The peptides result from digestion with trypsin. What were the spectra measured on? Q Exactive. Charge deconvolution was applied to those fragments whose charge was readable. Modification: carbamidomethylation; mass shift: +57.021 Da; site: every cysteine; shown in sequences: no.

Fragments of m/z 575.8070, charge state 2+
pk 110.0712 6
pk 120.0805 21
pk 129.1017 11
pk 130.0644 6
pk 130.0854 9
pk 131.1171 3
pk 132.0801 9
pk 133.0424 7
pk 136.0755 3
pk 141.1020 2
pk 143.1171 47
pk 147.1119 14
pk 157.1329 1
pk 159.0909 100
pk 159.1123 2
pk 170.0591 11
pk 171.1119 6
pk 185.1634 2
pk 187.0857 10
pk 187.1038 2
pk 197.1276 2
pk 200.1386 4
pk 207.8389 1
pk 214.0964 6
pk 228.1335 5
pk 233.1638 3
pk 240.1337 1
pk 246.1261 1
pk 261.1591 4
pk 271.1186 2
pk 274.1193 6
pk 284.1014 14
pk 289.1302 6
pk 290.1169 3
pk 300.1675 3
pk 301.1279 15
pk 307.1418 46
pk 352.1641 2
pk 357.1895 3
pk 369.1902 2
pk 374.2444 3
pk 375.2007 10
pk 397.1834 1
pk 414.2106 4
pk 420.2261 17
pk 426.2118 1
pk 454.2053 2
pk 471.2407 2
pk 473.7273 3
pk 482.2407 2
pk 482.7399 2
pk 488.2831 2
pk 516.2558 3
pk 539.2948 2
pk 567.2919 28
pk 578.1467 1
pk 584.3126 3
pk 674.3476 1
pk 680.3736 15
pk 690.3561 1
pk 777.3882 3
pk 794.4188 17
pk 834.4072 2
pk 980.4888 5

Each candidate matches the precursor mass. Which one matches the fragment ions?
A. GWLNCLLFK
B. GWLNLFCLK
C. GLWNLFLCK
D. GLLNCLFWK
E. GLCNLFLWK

GLWNLFLCK, listed as C. Ion types: b and y; matched: 5 for A, 8 for B, 10 for C, 3 for D and 3 for E.

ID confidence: 0.99
Peak assignments: 120.0805 Imm-F | 129.1017 y1-H2O | 130.0854 y1-NH3 | 133.0424 Imm-C(cam) | 143.1171 a2 | 147.1119 y1 | 159.0909 Imm-W | 171.1119 b2 | 200.1386 int NL-CO | 228.1335 int NL | 233.1638 int LF-CO | 246.1261 int LC-CO | 261.1591 int LF | 274.1193 int LC | 289.1302 y2-H2O | 290.1169 y2-NH3 | 300.1675 int LW | 301.1279 int WN | 307.1418 y2 | 357.1895 b3 | 374.2444 int LFL | 375.2007 int NLF | 414.2106 int LWN | 420.2261 y3 | 454.2053 b4-NH3 | 482.2407 y7-NH3++ | 482.7399 y7-NH3++ isotope | 488.2831 int NLFL | 567.2919 y4 | 584.3126 b5 | 680.3736 y5 | 777.3882 y6-NH3 | 794.4188 y6 | 980.4888 y7